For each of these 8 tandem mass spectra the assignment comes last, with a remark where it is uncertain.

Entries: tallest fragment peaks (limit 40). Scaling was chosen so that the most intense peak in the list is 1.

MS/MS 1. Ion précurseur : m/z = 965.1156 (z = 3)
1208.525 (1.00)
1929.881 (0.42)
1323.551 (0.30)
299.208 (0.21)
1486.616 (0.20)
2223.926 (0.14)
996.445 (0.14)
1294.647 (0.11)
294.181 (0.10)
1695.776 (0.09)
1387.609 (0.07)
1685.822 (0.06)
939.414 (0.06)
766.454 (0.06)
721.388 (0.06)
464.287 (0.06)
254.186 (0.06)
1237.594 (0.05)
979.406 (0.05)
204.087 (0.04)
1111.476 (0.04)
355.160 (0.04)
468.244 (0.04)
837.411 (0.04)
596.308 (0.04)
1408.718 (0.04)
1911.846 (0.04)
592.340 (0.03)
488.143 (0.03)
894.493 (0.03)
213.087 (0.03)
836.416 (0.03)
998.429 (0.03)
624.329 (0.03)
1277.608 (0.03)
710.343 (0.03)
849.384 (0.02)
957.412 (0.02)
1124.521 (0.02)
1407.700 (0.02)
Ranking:
  (cam)-IKPEGAIQNNDGLYDPDC(cam)DEQGLFK (60%)
  IK(cam)PEGAIQNNDGLYDPDC(cam)DEQGLFK (10%)
  another sequence or form (30%)
The doubt is over which residue is modified.
Annotated peaks (best match):
1208.525 (1.00) = y10+
1929.881 (0.42) = n/a
1323.551 (0.30) = y11+
299.208 (0.21) = b2+
1486.616 (0.20) = y12+
2223.926 (0.14) = n/a
996.445 (0.14) = y8+
1294.647 (0.11) = b12+
294.181 (0.10) = y2+
1695.776 (0.09) = n/a
1387.609 (0.07) = n/a
1685.822 (0.06) = b15+
939.414 (0.06) = n/a
766.454 (0.06) = b7+
721.388 (0.06) = y6+
464.287 (0.06) = y4+
254.186 (0.06) = n/a
1237.594 (0.05) = n/a
979.406 (0.05) = n/a
204.087 (0.04) = n/a
1111.476 (0.04) = y9+
355.160 (0.04) = internal PEGA
468.244 (0.04) = internal PEGAI
837.411 (0.04) = n/a
596.308 (0.04) = internal PEGAIQ
1408.718 (0.04) = n/a
1911.846 (0.04) = n/a
592.340 (0.03) = y5+
488.143 (0.03) = internal DPDC(cam)
894.493 (0.03) = n/a
213.087 (0.03) = internal DP
836.416 (0.03) = y7+
998.429 (0.03) = n/a
624.329 (0.03) = n/a
1277.608 (0.03) = b12-NH3+
710.343 (0.03) = n/a
849.384 (0.02) = n/a
957.412 (0.02) = n/a
1124.521 (0.02) = n/a
1407.700 (0.02) = n/a

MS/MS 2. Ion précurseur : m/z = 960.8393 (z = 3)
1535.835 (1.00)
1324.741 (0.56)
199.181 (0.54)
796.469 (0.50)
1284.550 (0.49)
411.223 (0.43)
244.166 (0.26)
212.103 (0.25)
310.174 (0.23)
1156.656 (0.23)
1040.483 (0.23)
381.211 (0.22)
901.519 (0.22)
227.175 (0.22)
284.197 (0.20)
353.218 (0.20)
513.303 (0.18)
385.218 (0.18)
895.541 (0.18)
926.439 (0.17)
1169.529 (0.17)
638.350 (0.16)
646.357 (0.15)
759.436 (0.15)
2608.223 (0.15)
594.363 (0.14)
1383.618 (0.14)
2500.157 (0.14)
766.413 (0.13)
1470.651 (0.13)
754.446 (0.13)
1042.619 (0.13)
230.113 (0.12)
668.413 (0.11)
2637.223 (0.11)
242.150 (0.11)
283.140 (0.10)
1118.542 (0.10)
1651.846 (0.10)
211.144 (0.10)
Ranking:
  IIGFGSALLEEVDPN(deam)PANFVGAGIIHTK (20%)
  IIGFGSALLEEVDPNPANFVGAGIIHTK via the M+1 peak (5%)
  another sequence or form (75%)
A deamidated peptide is hard to tell from a heavier isotope of the unmodified one.
Annotated peaks (best match):
1535.835 (1.00) = n/a
1324.741 (0.56) = y13+
199.181 (0.54) = a2+
796.469 (0.50) = y8+
1284.550 (0.49) = n/a
411.223 (0.43) = n/a
244.166 (0.26) = n/a
212.103 (0.25) = n/a
310.174 (0.23) = n/a
1156.656 (0.23) = y11+
1040.483 (0.23) = n/a
381.211 (0.22) = n/a
901.519 (0.22) = n/a
227.175 (0.22) = b2+
284.197 (0.20) = b3+
353.218 (0.20) = n/a
513.303 (0.18) = y10-NH3++
385.218 (0.18) = y3+
895.541 (0.18) = y9+
926.439 (0.17) = n/a
1169.529 (0.17) = n/a
638.350 (0.16) = n/a
646.357 (0.15) = b7+
759.436 (0.15) = b8+
2608.223 (0.15) = n/a
594.363 (0.14) = y5-NH3+
1383.618 (0.14) = n/a
2500.157 (0.14) = n/a
766.413 (0.13) = n/a
1470.651 (0.13) = n/a
754.446 (0.13) = n/a
1042.619 (0.13) = y10+
230.113 (0.12) = n/a
668.413 (0.11) = y6+
2637.223 (0.11) = n/a
242.150 (0.11) = internal AGI
283.140 (0.10) = internal PAN
1118.542 (0.10) = n/a
1651.846 (0.10) = y16+
211.144 (0.10) = n/a

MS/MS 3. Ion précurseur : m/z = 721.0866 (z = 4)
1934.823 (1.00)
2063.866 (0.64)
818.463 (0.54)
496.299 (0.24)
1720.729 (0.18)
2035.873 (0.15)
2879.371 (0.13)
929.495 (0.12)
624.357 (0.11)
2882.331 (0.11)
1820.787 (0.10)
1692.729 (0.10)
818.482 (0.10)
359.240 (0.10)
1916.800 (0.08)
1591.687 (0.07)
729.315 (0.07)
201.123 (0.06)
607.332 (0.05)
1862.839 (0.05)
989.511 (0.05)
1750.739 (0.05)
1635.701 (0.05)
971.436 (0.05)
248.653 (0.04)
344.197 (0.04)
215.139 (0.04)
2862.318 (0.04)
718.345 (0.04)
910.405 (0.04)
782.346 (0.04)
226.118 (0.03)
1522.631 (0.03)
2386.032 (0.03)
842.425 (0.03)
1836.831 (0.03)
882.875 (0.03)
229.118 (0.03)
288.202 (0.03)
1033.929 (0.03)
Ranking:
  AADIS(ph)QWAGPLC(cam)LQEVDEPPQHALR (65%)
  another sequence or form (35%)
Annotated peaks:
1934.823 (1.00) = b17+
2063.866 (0.64) = b18+
818.463 (0.54) = y7+
496.299 (0.24) = y4+
1720.729 (0.18) = b15+
2035.873 (0.15) = a18+
2879.371 (0.13) = n/a
929.495 (0.12) = y8-H2O+
624.357 (0.11) = y5+
2882.331 (0.11) = n/a
1820.787 (0.10) = n/a
1692.729 (0.10) = a15+
818.482 (0.10) = n/a
359.240 (0.10) = y3+
1916.800 (0.08) = b17-H2O+
1591.687 (0.07) = b14+
729.315 (0.07) = n/a
201.123 (0.06) = internal DI-CO
607.332 (0.05) = y5-NH3+
1862.839 (0.05) = n/a
989.511 (0.05) = n/a
1750.739 (0.05) = n/a
1635.701 (0.05) = n/a
971.436 (0.05) = n/a
248.653 (0.04) = y4++
344.197 (0.04) = n/a
215.139 (0.04) = n/a
2862.318 (0.04) = n/a
718.345 (0.04) = n/a
910.405 (0.04) = n/a
782.346 (0.04) = n/a
226.118 (0.03) = internal PQ
1522.631 (0.03) = n/a
2386.032 (0.03) = b21+
842.425 (0.03) = n/a
1836.831 (0.03) = b17-H3PO4+
882.875 (0.03) = n/a
229.118 (0.03) = internal DI
288.202 (0.03) = y2+
1033.929 (0.03) = n/a

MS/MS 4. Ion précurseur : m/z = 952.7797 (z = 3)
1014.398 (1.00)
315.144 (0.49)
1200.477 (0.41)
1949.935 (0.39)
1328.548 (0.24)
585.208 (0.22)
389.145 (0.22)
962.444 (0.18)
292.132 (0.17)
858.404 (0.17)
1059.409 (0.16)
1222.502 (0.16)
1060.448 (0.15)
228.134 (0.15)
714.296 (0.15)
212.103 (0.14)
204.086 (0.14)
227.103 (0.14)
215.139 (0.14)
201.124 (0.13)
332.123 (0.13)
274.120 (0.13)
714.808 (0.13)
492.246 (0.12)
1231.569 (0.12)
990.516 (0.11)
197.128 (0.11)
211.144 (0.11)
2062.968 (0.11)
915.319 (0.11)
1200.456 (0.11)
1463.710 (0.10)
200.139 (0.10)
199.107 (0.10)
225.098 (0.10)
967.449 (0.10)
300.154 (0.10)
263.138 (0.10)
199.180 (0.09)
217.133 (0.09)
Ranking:
  EGYGLSWNPNLSGHLLSASDDHTIC(cam)L (60%)
  another sequence or form (40%)
Annotated peaks:
1014.398 (1.00) = n/a
315.144 (0.49) = n/a
1200.477 (0.41) = n/a
1949.935 (0.39) = y18+
1328.548 (0.24) = n/a
585.208 (0.22) = n/a
389.145 (0.22) = b4-H2O+
962.444 (0.18) = n/a
292.132 (0.17) = y2+
858.404 (0.17) = n/a
1059.409 (0.16) = n/a
1222.502 (0.16) = n/a
1060.448 (0.15) = n/a
228.134 (0.15) = n/a
714.296 (0.15) = n/a
212.103 (0.14) = n/a
204.086 (0.14) = n/a
227.103 (0.14) = n/a
215.139 (0.14) = n/a
201.124 (0.13) = n/a
332.123 (0.13) = b3-H2O+
274.120 (0.13) = y2-H2O+
714.808 (0.13) = n/a
492.246 (0.12) = n/a
1231.569 (0.12) = b11+
990.516 (0.11) = n/a
197.128 (0.11) = n/a
211.144 (0.11) = n/a
2062.968 (0.11) = n/a
915.319 (0.11) = n/a
1200.456 (0.11) = n/a
1463.710 (0.10) = y13-H2O+
200.139 (0.10) = n/a
199.107 (0.10) = n/a
225.098 (0.10) = n/a
967.449 (0.10) = n/a
300.154 (0.10) = n/a
263.138 (0.10) = n/a
199.180 (0.09) = n/a
217.133 (0.09) = n/a

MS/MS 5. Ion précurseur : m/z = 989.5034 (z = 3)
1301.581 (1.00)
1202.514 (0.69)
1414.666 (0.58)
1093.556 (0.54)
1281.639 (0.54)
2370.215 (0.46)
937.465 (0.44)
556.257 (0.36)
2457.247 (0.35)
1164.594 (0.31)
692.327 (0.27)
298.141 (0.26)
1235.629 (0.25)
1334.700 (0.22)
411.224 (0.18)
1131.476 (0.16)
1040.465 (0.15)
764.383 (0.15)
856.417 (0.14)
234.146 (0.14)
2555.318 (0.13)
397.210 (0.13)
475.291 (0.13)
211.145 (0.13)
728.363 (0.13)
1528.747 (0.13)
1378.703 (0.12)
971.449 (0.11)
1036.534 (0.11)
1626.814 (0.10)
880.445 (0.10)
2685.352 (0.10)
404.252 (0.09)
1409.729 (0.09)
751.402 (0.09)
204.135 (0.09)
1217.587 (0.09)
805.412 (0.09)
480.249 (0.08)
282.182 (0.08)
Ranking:
  LPAEVSPINYSLC(cam)LKPDLLDFTFEGK (90%)
Calculated mass: 2965.5147 Da; Bonds covered: 10 of 25; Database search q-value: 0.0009; Species: Mus musculus
Annotated peaks:
1301.581 (1.00) = n/a
1202.514 (0.69) = n/a
1414.666 (0.58) = n/a
1093.556 (0.54) = n/a
1281.639 (0.54) = y11+
2370.215 (0.46) = y20+
937.465 (0.44) = n/a
556.257 (0.36) = n/a
2457.247 (0.35) = y21+
1164.594 (0.31) = n/a
692.327 (0.27) = n/a
298.141 (0.26) = internal PAE
1235.629 (0.25) = b22-NH3++
1334.700 (0.22) = n/a
411.224 (0.18) = b4+
1131.476 (0.16) = n/a
1040.465 (0.15) = n/a
764.383 (0.15) = n/a
856.417 (0.14) = n/a
234.146 (0.14) = n/a
2555.318 (0.13) = n/a
397.210 (0.13) = internal PAEV
475.291 (0.13) = n/a
211.145 (0.13) = b2+
728.363 (0.13) = y6+
1528.747 (0.13) = n/a
1378.703 (0.12) = y24++
971.449 (0.11) = n/a
1036.534 (0.11) = n/a
1626.814 (0.10) = n/a
880.445 (0.10) = n/a
2685.352 (0.10) = y23+
404.252 (0.09) = n/a
1409.729 (0.09) = y12+
751.402 (0.09) = n/a
204.135 (0.09) = y2+
1217.587 (0.09) = n/a
805.412 (0.09) = n/a
480.249 (0.08) = y4+
282.182 (0.08) = b3+

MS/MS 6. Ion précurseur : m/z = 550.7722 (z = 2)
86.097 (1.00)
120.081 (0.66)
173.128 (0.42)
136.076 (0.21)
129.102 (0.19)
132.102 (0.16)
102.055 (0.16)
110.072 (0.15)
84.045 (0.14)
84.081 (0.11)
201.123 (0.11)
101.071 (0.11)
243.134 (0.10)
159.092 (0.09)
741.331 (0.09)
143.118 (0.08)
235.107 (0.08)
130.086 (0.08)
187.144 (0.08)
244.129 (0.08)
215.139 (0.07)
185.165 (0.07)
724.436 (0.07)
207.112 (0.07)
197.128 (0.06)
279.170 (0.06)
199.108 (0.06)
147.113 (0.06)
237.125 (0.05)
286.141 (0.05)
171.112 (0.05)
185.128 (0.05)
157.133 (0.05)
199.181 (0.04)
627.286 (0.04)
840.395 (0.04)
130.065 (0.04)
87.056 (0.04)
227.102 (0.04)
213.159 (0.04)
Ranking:
  DFNHINVEL (60%)
  another sequence or form (40%)
Annotated peaks:
86.097 (1.00) = immonium L/I
120.081 (0.66) = immonium F
173.128 (0.42) = n/a
136.076 (0.21) = n/a
129.102 (0.19) = n/a
132.102 (0.16) = y1+
102.055 (0.16) = immonium E
110.072 (0.15) = immonium H
84.045 (0.14) = immonium E-H2O
84.081 (0.11) = n/a
201.123 (0.11) = n/a
101.071 (0.11) = n/a
243.134 (0.10) = y2-H2O+
159.092 (0.09) = n/a
741.331 (0.09) = b6+
143.118 (0.08) = n/a
235.107 (0.08) = a2+
130.086 (0.08) = n/a
187.144 (0.08) = n/a
244.129 (0.08) = n/a
215.139 (0.07) = n/a
185.165 (0.07) = n/a
724.436 (0.07) = n/a
207.112 (0.07) = n/a
197.128 (0.06) = n/a
279.170 (0.06) = n/a
199.108 (0.06) = n/a
147.113 (0.06) = n/a
237.125 (0.05) = n/a
286.141 (0.05) = n/a
171.112 (0.05) = n/a
185.128 (0.05) = n/a
157.133 (0.05) = n/a
199.181 (0.04) = n/a
627.286 (0.04) = b5+
840.395 (0.04) = b7+
130.065 (0.04) = n/a
87.056 (0.04) = immonium N
227.102 (0.04) = n/a
213.159 (0.04) = n/a

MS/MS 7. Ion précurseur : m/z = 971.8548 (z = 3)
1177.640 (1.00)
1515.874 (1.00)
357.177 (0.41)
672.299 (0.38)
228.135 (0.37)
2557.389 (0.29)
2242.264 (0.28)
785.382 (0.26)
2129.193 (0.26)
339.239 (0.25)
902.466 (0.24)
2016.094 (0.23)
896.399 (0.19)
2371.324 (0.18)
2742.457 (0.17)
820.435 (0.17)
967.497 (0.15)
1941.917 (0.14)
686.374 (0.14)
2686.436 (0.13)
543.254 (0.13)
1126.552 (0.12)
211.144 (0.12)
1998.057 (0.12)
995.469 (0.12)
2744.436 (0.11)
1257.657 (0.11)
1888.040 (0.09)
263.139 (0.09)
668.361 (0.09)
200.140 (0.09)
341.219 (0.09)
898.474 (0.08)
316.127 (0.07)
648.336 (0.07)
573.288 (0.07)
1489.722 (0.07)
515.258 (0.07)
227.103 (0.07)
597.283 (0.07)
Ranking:
  (cam)-IGEWELIQESGVPLKPLFGPGYTGIR (40%)
  another sequence or form (60%)
Annotated peaks:
1177.640 (1.00) = y11+
1515.874 (1.00) = y14+
357.177 (0.41) = b3+
672.299 (0.38) = b5+
228.135 (0.37) = b2+
2557.389 (0.29) = y23+
2242.264 (0.28) = y21+
785.382 (0.26) = b6+
2129.193 (0.26) = y20+
339.239 (0.25) = internal PLK
902.466 (0.24) = n/a
2016.094 (0.23) = y19+
896.399 (0.19) = n/a
2371.324 (0.18) = y22+
2742.457 (0.17) = n/a
820.435 (0.17) = y8+
967.497 (0.15) = y9+
1941.917 (0.14) = n/a
686.374 (0.14) = n/a
2686.436 (0.13) = y24+
543.254 (0.13) = b4+
1126.552 (0.12) = n/a
211.144 (0.12) = internal PL
1998.057 (0.12) = n/a
995.469 (0.12) = n/a
2744.436 (0.11) = n/a
1257.657 (0.11) = n/a
1888.040 (0.09) = y18+
263.139 (0.09) = n/a
668.361 (0.09) = n/a
200.140 (0.09) = a2+
341.219 (0.09) = n/a
898.474 (0.08) = b7+
316.127 (0.07) = n/a
648.336 (0.07) = n/a
573.288 (0.07) = n/a
1489.722 (0.07) = n/a
515.258 (0.07) = n/a
227.103 (0.07) = n/a
597.283 (0.07) = n/a

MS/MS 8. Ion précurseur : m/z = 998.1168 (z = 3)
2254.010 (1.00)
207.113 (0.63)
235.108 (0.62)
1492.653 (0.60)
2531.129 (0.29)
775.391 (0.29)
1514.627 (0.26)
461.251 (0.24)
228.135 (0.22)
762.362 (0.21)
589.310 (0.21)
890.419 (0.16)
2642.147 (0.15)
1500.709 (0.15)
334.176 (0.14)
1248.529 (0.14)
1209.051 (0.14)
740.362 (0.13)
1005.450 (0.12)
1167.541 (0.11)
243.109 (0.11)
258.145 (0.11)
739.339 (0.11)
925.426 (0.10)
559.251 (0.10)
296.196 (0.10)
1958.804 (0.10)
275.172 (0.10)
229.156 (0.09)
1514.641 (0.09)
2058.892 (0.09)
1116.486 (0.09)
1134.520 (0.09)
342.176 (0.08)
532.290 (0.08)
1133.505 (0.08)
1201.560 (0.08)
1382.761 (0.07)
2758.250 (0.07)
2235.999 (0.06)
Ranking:
  SFVQNYPVVSIEDPFDQDDWGAWQK plus a sodium ion in place of a proton (+21.982 Da), site not determined (90%)
Species: Mus musculus
Annotated peaks:
2254.010 (1.00) = y19+
207.113 (0.63) = a2+
235.108 (0.62) = b2+
1492.653 (0.60) = y12+
2531.129 (0.29) = y21+
775.391 (0.29) = y6+
1514.627 (0.26) = n/a
461.251 (0.24) = y3+
228.135 (0.22) = internal VQ
762.362 (0.21) = n/a
589.310 (0.21) = y5+
890.419 (0.16) = y7+
2642.147 (0.15) = y22-NH3+
1500.709 (0.15) = b13+
334.176 (0.14) = b3+
1248.529 (0.14) = y10+
1209.051 (0.14) = y20++
740.362 (0.13) = n/a
1005.450 (0.12) = y8+
1167.541 (0.11) = n/a
243.109 (0.11) = internal QN
258.145 (0.11) = y2-NH3+
739.339 (0.11) = b6+
925.426 (0.10) = n/a
559.251 (0.10) = b5-NH3+
296.196 (0.10) = internal PVV
1958.804 (0.10) = y16+
275.172 (0.10) = y2+
229.156 (0.09) = n/a
1514.641 (0.09) = n/a
2058.892 (0.09) = n/a
1116.486 (0.09) = y9-NH3+
1134.520 (0.09) = n/a
342.176 (0.08) = internal VQN
532.290 (0.08) = y4+
1133.505 (0.08) = y9+
1201.560 (0.08) = n/a
1382.761 (0.07) = n/a
2758.250 (0.07) = y23+
2235.999 (0.06) = y19-H2O+

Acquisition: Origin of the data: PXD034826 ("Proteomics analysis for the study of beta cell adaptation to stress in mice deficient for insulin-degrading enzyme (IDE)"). Sample origin: Mus musculus. The proteins underwent trypsin digestion. Instrument used: timsTOF. Fragment m/z values are singly charged equivalents where a charge could be assigned, and as recorded otherwise.